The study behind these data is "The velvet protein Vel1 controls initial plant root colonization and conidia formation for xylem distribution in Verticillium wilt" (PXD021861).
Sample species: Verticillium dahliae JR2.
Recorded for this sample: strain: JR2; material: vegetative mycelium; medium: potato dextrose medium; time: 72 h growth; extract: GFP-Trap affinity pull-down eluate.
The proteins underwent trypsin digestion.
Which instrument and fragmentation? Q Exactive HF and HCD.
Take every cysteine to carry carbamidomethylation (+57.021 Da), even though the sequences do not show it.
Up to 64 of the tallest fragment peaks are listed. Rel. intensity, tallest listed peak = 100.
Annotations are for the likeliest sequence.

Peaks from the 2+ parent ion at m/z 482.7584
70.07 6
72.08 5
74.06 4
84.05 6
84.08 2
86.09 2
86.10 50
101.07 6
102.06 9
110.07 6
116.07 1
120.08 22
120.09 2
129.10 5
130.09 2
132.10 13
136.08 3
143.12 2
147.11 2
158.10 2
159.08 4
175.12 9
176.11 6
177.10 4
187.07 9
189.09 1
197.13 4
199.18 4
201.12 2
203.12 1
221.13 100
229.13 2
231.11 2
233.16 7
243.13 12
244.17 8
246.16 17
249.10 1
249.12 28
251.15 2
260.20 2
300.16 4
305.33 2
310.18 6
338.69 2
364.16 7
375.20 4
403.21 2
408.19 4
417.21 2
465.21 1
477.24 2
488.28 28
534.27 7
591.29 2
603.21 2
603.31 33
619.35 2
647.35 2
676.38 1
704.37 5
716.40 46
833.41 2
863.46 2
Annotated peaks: a(1) 74.06, E-H2O immonium 84.05, L/I immonium 86.10, E immonium 102.06, F immonium 120.08, y(1)-NH3 158.10, y(1) 175.12, a(2) 221.13, y(2)-NH3 229.13, b(2)-H2O 231.11, LE internal 243.13, y(2) 246.16, b(2) 249.12, y(3) 375.20, b(4) 477.24, y(4) 488.28, y(5) 603.31, y(6) 716.40, y(7) 863.46
Putative IDs:
* TFIDLEAR (near certain, 99%)
Mods: none | Bond coverage: 7 of 7 | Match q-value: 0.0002 | Observed mass: 963.502 Da